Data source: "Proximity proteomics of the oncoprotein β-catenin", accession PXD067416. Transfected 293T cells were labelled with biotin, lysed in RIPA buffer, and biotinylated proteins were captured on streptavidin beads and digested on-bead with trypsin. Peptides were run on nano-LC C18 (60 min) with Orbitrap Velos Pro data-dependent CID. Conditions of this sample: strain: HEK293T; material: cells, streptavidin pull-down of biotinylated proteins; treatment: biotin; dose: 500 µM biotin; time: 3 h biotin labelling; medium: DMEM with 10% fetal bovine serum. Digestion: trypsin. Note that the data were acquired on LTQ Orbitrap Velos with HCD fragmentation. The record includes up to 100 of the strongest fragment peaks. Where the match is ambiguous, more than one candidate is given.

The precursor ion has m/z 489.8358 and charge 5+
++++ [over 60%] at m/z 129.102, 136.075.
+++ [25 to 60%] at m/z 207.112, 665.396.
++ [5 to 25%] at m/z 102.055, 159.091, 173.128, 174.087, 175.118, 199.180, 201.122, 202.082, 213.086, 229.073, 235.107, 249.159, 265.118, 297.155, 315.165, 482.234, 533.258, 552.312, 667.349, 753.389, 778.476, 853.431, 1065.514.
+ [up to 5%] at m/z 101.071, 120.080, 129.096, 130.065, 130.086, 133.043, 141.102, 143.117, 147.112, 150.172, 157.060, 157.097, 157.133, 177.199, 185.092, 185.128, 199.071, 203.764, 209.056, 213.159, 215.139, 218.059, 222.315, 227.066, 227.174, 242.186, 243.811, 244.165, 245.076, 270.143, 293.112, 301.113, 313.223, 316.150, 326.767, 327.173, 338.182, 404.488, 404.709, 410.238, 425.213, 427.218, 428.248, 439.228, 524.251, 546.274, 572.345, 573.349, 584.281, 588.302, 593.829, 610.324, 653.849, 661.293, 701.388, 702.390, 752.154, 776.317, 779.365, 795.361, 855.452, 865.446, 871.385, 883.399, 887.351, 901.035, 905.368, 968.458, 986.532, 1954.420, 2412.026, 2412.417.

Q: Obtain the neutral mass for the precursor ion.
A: Computed: 2444.143 Da. Method: (m/z − 1.00728) × 5.

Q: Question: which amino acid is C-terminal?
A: R, that is, arginine.

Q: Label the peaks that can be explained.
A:
  136.075 imm. Y
  207.112 a2
  482.234 y4
  533.258 y9++
  853.431 y7
  1065.514 y9
  667.349 y6
  102.055 imm. E
  175.118 y1
  159.091 imm. W
  235.107 b2
  297.155 y5-NH3++
  427.218 y7++
  968.458 y8
  316.150 internal TVD
  425.213 y3
  584.281 internal PDWGK
  610.324 y5
  133.043 imm. C(cam)
  524.251 y9-H2O++
  588.302 y10-H2O++
  653.849 y11++

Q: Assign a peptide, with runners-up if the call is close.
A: AYEDGC(cam)KTVDLKPDWGKGYSR
Reliability: confident
Also possible: -